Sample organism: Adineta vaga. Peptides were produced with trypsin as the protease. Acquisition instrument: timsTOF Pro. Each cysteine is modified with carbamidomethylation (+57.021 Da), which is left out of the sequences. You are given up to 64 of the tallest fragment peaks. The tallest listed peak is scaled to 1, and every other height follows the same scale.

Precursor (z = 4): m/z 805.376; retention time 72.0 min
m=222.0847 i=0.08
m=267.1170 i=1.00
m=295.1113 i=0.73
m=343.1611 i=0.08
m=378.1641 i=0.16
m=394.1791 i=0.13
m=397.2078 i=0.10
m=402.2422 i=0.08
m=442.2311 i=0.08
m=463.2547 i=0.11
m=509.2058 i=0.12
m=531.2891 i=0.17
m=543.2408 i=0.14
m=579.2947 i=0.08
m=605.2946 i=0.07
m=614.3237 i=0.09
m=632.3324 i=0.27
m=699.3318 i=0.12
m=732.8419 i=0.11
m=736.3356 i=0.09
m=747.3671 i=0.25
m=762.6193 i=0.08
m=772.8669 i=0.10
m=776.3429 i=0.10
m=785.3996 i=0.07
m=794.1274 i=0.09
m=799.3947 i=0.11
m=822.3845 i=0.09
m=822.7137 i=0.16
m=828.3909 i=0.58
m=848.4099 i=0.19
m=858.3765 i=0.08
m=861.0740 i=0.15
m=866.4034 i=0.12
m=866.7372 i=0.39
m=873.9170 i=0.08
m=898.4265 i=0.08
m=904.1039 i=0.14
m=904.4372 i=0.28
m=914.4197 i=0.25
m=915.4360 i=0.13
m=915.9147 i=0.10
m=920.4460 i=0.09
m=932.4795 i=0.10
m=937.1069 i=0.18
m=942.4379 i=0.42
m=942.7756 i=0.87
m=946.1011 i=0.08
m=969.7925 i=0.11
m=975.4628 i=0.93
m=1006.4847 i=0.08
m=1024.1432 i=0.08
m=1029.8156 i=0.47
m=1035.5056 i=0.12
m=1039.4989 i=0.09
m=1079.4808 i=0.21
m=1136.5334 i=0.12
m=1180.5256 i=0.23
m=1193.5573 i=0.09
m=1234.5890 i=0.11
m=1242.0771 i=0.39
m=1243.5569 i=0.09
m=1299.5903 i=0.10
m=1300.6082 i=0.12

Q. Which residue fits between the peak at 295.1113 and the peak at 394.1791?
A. A residue mass of 99.0684, that of valine (V), matches the observed gap of 99.0678.

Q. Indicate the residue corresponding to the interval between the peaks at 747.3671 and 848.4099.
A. The interval measures 101.0428 and matches threonine (T), residue mass 101.0477.

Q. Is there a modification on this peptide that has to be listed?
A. No reportable modification.

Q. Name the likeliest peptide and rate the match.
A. MYVDLNPDSDKIIYSHFTCATDTENIR
How sure: almost certain, 99%

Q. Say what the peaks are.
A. y3 = 402.2422; y4 = 531.2891; y5 = 632.3324; y6 = 747.3671; y7 = 848.4099; y9 = 1079.4808; y10 = 1180.5256; y13²⁺ = 776.3429; y15²⁺ = 914.4197; y20²⁺ = 1193.5573; y21²⁺ = 1242.0771; y21³⁺ = 828.3909; y22³⁺ = 866.4034; y23³⁺ = 904.1039; y24³⁺ = 942.4379; y25³⁺ = 975.4628; y26³⁺ = 1029.8156; b2 = 295.1113; b3 = 394.1791; b4 = 509.2058; b6 = 736.3356; y5-H2O = 614.3237; a2 = 267.1170; internal DLN = 343.1611; internal YVD = 378.1641; internal VDLN = 442.2311; internal PDSDK = 543.2408; y23³⁺ 13C = 904.4372; y24³⁺ 13C = 942.7756